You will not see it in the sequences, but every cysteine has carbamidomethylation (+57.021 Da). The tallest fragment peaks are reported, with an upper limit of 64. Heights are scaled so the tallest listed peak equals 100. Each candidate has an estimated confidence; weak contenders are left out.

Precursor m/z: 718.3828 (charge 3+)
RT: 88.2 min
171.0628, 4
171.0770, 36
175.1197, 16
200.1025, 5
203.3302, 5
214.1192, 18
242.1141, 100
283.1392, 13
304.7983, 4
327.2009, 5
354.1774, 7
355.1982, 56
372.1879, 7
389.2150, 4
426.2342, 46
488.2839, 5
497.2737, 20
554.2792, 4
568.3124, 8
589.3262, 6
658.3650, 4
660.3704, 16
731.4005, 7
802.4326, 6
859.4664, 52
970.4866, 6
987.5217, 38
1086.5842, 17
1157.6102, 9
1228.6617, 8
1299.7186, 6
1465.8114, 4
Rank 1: [+27.9949]-AAALAAAQSAAAAVQGAAATVVDR
Reliability: 90%
PTMs: formylation on the N-terminus
Share of listed intensity explained: 92%
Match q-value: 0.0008
Precursor neutral mass: 2152.127 Da
Residues the ladder does not order: A1-A2, Q8-A10, V22-D23
Peak labels: 171.08 [b2+] | 175.12 [y1+] | 200.10 [internal AQ] | 214.12 [a3+] | 242.11 [b3+] | 327.20 [a4+] | 355.20 [b4+] | 372.19 [y3-NH3+] | 389.22 [y3+] | 426.23 [b5+] | 488.28 [y4+] | 497.27 [b6+] | 568.31 [b7+] | 589.33 [y5+] | 660.37 [y6+] | 731.40 [y7+] | 802.43 [y8+] | 859.47 [y9+] | 970.49 [y10-NH3+] | 987.52 [y10+] | 1086.58 [y11+] | 1157.61 [y12+] | 1228.66 [y13+] | 1299.72 [y14+]

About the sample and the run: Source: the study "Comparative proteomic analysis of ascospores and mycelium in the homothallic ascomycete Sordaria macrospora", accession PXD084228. The material is from Sordaria macrospora. The sample: genotype: wild type; medium: SWG medium. The sample was digested using trypsin. The instrument was Q Exactive HF, and the fragmentation method was HCD.